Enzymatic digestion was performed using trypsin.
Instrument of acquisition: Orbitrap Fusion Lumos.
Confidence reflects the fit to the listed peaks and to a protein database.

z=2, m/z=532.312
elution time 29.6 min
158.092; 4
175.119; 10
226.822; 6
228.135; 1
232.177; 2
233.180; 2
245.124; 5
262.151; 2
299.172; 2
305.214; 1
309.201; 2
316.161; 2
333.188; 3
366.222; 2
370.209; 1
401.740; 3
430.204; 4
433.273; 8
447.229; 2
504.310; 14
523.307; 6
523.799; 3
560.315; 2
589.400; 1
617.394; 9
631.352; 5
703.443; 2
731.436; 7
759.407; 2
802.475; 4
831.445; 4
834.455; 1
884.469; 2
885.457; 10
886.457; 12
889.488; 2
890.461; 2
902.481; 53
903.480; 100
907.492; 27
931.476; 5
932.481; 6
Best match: (tmtpro)-QALNASR
ID confidence: confident, 99%
Chemical formula: C38[13C]7H79N13[15N]2O14
Calculated monoisotopic mass: 1062.6106 Da
Bond coverage: 6 of 6
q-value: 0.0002
Residues the ladder does not order: none
Explained peaks: y1 (175.119), y2 (262.151), y3 (333.188), y4 (447.229), y5 (560.315), y6 (631.352), b1 (433.273), b2 (504.310), b3 (617.394), b4 (731.436), b5 (802.475), y1-NH3 (158.092), y2-NH3 (245.124), y3-NH3 (316.161), y4-NH3 (430.204), a3 (589.400), a4 (703.443), prec-H2O(2+) (523.307), prec-NH3(2+) (523.799), internal-ALN (299.172), internal-ALNA (370.209), cleaved tag (305.214)